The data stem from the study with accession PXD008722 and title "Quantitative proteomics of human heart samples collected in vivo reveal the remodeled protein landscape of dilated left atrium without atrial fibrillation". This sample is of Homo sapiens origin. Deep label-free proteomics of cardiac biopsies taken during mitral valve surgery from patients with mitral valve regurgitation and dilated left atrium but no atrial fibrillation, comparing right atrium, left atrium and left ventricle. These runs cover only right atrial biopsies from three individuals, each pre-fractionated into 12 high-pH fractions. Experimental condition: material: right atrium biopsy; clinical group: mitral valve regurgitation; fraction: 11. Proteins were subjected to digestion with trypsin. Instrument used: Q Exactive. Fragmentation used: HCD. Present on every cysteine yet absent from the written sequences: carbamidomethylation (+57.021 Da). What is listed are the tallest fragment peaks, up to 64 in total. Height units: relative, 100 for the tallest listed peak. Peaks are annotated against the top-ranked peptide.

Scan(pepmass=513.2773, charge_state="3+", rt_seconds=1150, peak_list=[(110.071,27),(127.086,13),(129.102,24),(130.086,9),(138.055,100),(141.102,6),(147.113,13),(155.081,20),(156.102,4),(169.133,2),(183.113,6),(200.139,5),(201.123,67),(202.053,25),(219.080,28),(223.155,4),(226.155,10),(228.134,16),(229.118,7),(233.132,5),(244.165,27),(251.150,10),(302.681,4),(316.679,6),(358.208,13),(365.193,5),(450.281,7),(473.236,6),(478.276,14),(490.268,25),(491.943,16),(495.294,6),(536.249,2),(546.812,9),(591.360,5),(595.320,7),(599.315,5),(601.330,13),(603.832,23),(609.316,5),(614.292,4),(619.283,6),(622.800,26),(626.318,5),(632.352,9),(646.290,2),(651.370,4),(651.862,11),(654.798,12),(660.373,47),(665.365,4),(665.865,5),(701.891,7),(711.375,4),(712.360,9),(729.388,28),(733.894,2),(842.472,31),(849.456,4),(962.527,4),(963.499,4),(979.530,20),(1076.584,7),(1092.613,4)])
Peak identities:
y11^2: 660.373
y7: 842.472
b2: 219.080
y6: 729.388
H immonium: 110.071
y2: 244.165
y8^2: 490.268
y1-H2O: 129.102
y10^2: 603.832
y8: 979.530
b2-CH4SO: 155.081
prec-CH4SO^3: 491.943
internal IN: 228.134
internal INLH: 478.276
y5: 601.330
y3: 358.208
y1: 147.113
y11-NH3^2: 651.862
internal LH: 251.150
y2-H2O: 226.155
y9^2: 546.812
b6-CH4SO: 632.352
y6-NH3: 712.360
y1-NH3: 130.086
y10-NH3^2: 595.320
y12-CH4SO^2: 701.891
y4: 473.236
b5-CH4SO: 495.294
internal IN-CO: 200.139
y6^2: 365.193
internal LH-CO: 223.155
y6-H2O: 711.375
y11-H2O^2: 651.370
y9: 1092.613
y12^2: 733.894
Candidate: AM(+15.99)INLHIQKDNPK
Confidence: 99%
Explained intensity: 59%; Bonds covered: 12 of 12; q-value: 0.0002; Protein's organism: Homo sapiens